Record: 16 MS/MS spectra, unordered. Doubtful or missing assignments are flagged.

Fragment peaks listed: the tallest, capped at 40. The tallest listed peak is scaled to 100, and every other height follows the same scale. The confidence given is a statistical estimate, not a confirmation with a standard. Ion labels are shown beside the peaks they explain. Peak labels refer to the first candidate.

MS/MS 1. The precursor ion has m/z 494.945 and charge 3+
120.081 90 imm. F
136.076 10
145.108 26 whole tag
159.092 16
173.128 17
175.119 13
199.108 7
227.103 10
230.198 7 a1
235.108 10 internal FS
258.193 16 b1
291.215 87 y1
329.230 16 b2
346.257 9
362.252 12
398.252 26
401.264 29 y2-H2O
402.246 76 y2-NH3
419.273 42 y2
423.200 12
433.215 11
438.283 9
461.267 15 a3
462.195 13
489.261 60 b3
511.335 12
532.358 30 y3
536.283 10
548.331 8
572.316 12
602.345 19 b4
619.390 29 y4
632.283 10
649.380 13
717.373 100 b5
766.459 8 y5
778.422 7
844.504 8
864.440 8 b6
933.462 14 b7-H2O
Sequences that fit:
#1 [iTRAQ4plex]-IAC[Carbamidomethyl]LDFSLQK[iTRAQ4plex]: very high, 99%

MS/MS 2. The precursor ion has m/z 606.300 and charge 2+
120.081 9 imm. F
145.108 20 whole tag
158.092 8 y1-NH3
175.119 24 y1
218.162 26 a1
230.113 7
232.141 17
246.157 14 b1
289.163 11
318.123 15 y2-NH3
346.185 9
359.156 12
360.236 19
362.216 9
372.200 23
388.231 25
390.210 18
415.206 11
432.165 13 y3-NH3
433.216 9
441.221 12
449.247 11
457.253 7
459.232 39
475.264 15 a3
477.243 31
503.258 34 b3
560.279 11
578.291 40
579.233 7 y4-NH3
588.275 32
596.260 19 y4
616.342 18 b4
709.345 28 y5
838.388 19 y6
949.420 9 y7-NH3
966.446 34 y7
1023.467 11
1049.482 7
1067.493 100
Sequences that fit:
#1 [iTRAQ4plex]-TQEIFNC[Carbamidomethyl]R: very high, 99%

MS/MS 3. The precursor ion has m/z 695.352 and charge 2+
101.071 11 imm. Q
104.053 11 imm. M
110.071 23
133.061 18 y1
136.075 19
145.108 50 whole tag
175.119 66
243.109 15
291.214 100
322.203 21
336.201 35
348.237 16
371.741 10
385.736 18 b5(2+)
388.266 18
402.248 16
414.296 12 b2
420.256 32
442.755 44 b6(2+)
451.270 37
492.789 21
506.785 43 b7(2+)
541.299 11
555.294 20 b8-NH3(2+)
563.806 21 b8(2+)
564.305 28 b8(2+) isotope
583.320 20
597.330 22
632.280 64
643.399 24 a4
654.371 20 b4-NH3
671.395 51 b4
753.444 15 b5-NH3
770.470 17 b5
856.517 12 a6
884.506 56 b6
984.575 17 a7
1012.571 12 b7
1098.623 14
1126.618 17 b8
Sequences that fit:
#1 [iTRAQ4plex]-LRQEVNQNMN: very high, 99%

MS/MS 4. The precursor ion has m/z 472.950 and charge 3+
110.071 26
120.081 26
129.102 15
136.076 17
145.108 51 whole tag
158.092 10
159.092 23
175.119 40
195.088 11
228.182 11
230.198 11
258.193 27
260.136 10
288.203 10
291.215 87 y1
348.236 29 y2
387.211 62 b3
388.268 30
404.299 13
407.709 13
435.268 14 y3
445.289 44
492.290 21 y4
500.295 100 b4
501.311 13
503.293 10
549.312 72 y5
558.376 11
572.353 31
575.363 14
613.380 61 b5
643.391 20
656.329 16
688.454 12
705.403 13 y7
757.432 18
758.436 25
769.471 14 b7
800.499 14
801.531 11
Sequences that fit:
#1 [iTRAQ4plex]-GNALLVGVGGSGK[iTRAQ4plex]: very high, 99%

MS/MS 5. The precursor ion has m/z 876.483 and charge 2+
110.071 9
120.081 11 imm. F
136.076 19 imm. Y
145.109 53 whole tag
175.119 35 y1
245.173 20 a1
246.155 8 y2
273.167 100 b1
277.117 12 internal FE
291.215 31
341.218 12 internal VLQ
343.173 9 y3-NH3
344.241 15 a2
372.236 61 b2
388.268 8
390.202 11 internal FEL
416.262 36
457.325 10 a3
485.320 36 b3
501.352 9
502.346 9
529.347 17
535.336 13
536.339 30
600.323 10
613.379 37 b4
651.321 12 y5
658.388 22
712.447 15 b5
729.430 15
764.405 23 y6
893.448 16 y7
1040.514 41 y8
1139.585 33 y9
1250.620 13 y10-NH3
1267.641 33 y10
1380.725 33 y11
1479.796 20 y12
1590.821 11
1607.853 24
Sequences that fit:
#1 [iTRAQ4plex]-QVLQVFELYQNAR: very high, 99%

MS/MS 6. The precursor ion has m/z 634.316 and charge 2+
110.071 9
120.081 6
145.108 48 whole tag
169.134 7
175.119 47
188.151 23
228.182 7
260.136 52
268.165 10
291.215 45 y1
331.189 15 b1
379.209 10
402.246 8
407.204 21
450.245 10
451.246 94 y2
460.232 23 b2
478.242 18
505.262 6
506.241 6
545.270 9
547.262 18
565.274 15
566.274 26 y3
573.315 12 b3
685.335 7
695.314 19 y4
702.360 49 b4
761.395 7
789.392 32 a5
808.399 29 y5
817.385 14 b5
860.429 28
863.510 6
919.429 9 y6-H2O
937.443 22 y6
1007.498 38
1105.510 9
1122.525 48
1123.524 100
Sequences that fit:
#1 [iTRAQ4plex]-WELEDC[Carbamidomethyl]K[iTRAQ4plex]: very high, 99%

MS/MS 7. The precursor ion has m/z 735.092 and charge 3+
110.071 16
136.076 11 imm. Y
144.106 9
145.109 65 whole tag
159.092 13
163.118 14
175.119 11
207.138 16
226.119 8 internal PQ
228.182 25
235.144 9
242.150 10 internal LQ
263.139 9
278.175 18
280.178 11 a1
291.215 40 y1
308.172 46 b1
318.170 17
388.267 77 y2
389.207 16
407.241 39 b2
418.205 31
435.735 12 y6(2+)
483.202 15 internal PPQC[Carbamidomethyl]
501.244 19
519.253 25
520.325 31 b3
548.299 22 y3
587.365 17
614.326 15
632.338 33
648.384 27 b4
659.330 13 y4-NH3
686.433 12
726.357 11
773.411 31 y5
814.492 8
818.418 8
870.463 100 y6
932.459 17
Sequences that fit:
#1 [iTRAQ4plex]-YVLQVSGLGK[iTRAQ4plex]PPQC[Carbamidomethyl]PK[iTRAQ4plex]: very high, 99%

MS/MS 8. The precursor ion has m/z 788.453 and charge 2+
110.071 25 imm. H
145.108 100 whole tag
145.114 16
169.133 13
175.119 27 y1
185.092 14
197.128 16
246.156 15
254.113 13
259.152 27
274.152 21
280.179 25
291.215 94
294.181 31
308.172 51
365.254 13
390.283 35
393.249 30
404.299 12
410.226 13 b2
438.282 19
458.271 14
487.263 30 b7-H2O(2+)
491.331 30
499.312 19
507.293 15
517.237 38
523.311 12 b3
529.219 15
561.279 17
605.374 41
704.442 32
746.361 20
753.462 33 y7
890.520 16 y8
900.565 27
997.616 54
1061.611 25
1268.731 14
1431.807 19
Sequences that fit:
#1 [iTRAQ4plex]-HQLYHPALPSLR: moderate, 75%

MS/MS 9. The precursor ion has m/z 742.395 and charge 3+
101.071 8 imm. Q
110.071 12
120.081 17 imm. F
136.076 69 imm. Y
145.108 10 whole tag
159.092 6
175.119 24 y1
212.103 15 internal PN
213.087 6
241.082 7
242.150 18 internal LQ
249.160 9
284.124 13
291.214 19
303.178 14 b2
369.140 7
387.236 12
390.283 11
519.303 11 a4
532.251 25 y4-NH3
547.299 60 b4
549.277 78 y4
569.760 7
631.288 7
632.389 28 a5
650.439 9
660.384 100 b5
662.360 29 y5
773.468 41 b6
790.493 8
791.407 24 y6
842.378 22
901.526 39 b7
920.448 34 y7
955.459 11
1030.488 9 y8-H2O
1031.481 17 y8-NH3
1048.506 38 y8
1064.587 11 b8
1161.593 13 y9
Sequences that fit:
#1 [iTRAQ4plex]-ASPFLLQYIQEEIPNYR: very high, 99%

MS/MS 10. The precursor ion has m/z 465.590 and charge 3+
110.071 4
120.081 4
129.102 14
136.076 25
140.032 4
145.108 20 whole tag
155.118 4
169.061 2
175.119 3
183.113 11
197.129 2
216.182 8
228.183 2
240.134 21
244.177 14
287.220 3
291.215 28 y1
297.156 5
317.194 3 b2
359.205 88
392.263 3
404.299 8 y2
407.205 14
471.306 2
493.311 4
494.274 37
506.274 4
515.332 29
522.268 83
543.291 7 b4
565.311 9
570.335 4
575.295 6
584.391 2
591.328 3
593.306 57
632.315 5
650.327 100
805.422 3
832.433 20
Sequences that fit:
#1 [iTRAQ4plex]-ATPEMVSMLK[iTRAQ4plex]: high, 90%

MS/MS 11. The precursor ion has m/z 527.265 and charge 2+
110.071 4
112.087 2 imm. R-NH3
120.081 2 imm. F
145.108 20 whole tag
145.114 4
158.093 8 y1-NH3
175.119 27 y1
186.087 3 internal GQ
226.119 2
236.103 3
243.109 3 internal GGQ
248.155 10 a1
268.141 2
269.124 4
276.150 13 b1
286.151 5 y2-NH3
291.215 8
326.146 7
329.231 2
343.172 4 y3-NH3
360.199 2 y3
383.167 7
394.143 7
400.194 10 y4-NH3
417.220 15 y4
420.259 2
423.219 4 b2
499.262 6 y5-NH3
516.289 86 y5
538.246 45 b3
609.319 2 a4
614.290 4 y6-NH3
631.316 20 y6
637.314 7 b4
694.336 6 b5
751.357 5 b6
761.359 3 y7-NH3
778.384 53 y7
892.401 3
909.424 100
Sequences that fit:
#1 [iTRAQ4plex]-MFDVGGQR: very high, 99%

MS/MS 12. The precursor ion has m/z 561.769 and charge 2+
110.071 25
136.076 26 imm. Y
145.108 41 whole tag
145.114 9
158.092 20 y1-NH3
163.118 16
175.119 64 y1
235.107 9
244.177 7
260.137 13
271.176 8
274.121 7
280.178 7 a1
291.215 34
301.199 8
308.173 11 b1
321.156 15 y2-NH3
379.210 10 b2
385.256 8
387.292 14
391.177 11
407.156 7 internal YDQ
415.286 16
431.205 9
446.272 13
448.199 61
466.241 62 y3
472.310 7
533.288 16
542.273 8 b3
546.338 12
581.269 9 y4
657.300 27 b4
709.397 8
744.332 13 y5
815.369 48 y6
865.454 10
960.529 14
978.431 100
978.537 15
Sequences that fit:
#1 [iTRAQ4plex]-YAYDQYR: very high, 99%

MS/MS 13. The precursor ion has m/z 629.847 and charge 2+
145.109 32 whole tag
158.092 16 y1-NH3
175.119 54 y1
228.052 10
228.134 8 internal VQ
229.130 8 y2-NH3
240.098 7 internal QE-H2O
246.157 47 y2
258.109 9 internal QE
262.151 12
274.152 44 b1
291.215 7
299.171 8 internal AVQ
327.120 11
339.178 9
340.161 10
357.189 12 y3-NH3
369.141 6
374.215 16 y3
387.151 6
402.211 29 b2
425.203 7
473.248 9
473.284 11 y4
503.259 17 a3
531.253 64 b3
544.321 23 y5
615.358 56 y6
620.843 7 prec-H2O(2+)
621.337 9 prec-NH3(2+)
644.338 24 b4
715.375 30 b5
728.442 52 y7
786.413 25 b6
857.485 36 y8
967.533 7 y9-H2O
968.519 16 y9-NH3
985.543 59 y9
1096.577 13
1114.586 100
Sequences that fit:
#1 [iTRAQ4plex]-EQEIAAVQAR: very high, 99%

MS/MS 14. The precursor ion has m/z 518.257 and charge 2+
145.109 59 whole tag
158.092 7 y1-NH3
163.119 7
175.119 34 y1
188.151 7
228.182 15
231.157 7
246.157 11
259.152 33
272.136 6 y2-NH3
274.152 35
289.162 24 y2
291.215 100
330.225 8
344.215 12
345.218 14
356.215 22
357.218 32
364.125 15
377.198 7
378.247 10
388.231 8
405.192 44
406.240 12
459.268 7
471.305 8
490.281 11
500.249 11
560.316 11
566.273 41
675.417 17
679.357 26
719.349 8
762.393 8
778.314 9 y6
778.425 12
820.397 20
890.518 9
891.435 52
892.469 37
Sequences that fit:
#1 [iTRAQ4plex]-LMQDDNR: high, 90%

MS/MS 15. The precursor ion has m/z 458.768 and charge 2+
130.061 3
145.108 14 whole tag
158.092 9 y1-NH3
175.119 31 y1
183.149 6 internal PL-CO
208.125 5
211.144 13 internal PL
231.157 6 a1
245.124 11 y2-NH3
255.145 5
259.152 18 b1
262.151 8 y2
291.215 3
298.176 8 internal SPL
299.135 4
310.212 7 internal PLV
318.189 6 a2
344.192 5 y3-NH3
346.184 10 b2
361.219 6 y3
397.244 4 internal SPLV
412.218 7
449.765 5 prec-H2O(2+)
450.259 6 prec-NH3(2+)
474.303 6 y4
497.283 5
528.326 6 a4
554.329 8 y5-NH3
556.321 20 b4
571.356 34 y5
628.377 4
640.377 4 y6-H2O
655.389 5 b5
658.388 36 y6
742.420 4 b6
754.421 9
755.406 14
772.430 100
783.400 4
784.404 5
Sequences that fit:
#1 [iTRAQ4plex]-NSPLVSR: very high, 99%

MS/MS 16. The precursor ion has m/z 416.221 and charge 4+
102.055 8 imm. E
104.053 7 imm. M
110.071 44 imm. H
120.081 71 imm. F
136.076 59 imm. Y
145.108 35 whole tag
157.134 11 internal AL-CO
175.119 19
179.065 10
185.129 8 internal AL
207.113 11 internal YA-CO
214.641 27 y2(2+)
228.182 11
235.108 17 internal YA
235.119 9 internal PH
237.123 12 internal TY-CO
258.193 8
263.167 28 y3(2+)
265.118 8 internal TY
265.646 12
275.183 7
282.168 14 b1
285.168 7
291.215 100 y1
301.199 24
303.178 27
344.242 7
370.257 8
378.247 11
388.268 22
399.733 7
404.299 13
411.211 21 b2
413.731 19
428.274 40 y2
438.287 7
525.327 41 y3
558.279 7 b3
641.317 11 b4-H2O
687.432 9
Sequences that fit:
#1 [iTRAQ4plex]-HEFTYALMPHK[iTRAQ4plex]: high, 90%

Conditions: Sample from Mus musculus. Recorded for this sample: material: sperm; itraq mix: Cmtm4 knockout and wild type. Proteins were cut into peptides with trypsin. The instrument used was Q Exactive.